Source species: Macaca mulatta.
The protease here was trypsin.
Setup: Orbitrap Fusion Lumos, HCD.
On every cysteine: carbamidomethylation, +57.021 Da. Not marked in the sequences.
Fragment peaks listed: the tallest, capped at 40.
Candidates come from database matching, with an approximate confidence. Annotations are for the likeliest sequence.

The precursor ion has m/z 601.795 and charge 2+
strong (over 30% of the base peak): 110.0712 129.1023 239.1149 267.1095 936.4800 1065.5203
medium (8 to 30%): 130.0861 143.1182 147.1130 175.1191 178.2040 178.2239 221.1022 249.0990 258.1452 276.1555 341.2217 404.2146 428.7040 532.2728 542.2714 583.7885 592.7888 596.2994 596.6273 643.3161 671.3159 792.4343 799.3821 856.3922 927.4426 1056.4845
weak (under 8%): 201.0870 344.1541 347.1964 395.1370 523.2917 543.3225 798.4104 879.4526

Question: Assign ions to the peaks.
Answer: 147.11 = y1 | 276.16 = y2 | 347.20 = y3 | 404.21 = y4 | 532.27 = y5 | 792.43 = y7 | 879.45 = y8 | 936.48 = y9 | 1065.52 = y10 | 267.11 = b2 | 671.32 = b6 | 799.38 = b7 | 856.39 = b8 | 428.70 = b8(2+) | 927.44 = b9 | 1056.48 = b10 | 129.10 = y1-H2O | 130.09 = y1-NH3 | 258.15 = y2-H2O | 249.10 = b2-H2O | 239.11 = a2 | 643.32 = a6 | 592.79 = prec-H2O(2+) | 201.09 = int(AE) | 110.07 = imm. H

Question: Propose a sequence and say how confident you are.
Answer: HEGSFLQGAEK
Estimated confidence: very strong, 99%
Other candidates: -

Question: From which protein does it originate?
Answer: Complement component C6 (C6, F7HG52), residues 457 to 467; it is shared, with other genes numbering 1.

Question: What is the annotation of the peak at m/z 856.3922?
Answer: For m/z 856.3922, the assignment is b8: the first 8 residues (HEGSFLQG), charge 1+.

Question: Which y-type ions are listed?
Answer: y1, y2, y3, y4, y5, y7, y8, y9 and y10.